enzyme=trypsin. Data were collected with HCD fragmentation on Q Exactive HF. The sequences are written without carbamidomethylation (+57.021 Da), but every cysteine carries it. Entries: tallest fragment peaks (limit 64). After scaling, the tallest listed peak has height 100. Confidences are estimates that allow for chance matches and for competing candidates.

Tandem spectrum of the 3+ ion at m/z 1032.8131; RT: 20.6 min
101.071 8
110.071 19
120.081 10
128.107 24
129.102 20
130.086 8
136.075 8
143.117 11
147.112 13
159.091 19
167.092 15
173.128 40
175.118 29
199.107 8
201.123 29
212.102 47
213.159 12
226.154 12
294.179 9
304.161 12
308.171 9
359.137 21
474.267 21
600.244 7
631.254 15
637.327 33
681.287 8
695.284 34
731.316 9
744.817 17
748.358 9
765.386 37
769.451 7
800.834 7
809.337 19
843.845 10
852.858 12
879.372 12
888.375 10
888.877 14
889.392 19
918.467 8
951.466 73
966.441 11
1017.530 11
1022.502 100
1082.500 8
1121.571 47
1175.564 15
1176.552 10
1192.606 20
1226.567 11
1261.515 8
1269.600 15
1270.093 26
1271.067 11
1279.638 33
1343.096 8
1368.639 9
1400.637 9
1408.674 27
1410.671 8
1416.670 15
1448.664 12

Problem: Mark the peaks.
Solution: 175.118 is y1, 304.161 is y2, 474.267 is y4, 637.327 is y5, 765.386 is y6, 951.466 is y7, 1022.502 is y8, 1121.571 is y9, 1192.606 is y10, 1279.638 is y11, 1408.674 is y12, 1269.600 is y21^2, 1343.096 is y22^2, 1448.664 is y24^2, 201.123 is b2, 731.316 is b12^2, 748.358 is y6-17, 173.128 is a2, 199.107 is int TP, 212.102 is int PN, 359.137 is int PNM(ox), 600.244 is int PCDQV, 101.071 is immonium Q, 136.075 is immonium Y, 159.091 is immonium W, 1270.093 is y21^2 M+1

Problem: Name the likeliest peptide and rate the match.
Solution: VTPNM(ox)STWRPCDQVESAVAWQYGIER (confidence 0.99)

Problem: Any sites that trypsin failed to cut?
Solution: Zero missed sites.

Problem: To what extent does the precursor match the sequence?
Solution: With a calculated m/z of 1032.8149, the error comes to -1.8 ppm.